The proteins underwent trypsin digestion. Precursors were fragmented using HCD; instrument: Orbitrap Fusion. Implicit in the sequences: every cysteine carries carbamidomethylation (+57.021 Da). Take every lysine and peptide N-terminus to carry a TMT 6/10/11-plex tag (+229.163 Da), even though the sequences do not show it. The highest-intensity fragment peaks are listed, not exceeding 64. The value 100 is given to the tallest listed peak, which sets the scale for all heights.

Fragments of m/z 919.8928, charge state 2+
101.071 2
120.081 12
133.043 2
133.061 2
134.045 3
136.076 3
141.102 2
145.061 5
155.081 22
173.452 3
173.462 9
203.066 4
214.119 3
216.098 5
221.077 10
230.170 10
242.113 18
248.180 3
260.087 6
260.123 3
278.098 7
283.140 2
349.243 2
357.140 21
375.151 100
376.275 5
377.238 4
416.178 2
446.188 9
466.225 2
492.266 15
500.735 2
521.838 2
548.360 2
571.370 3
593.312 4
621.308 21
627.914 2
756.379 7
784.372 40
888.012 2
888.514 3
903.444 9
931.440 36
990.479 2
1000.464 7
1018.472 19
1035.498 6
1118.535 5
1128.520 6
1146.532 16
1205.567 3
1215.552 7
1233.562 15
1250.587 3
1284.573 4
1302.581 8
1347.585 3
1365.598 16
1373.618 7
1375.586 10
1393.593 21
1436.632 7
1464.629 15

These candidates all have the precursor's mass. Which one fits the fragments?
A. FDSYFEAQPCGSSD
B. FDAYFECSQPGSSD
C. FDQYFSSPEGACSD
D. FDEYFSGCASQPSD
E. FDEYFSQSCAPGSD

The answer is E.

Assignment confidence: 99%
Matched peaks:
| m/z | ion |
|---|---|
| 101.071 | imm. Q |
| 120.081 | imm. F |
| 133.043 | imm. C(cam) |
| 134.045 | y1 |
| 136.076 | imm. Y |
| 145.061 | int GS |
| 155.081 | int PG |
| 203.066 | y2-H2O |
| 216.098 | int SQ |
| 221.077 | y2 |
| 230.170 | intact tag |
| 242.113 | int PGS |
| 260.087 | y3-H2O |
| 278.098 | y3 |
| 349.243 | a1 |
| 357.140 | y4-H2O |
| 375.151 | y4 |
| 377.238 | b1 |
| 446.188 | y5 |
| 492.266 | b2 |
| 593.312 | a3 |
| 621.308 | b3 |
| 756.379 | a4 |
| 784.372 | b4 |
| 903.444 | a5 |
| 931.440 | b5 |
| 990.479 | a6 |
| 1000.464 | b6-H2O |
| 1018.472 | b6 |
| 1118.535 | a7 |
| 1128.520 | b7-H2O |
| 1146.532 | b7 |
| 1205.567 | a8 |
| 1215.552 | b8-H2O |
| 1233.562 | b8 |
| 1365.598 | a9 |
| 1375.586 | b9-H2O |
| 1393.593 | b9 |
| 1436.632 | a10 |
| 1464.629 | b10 |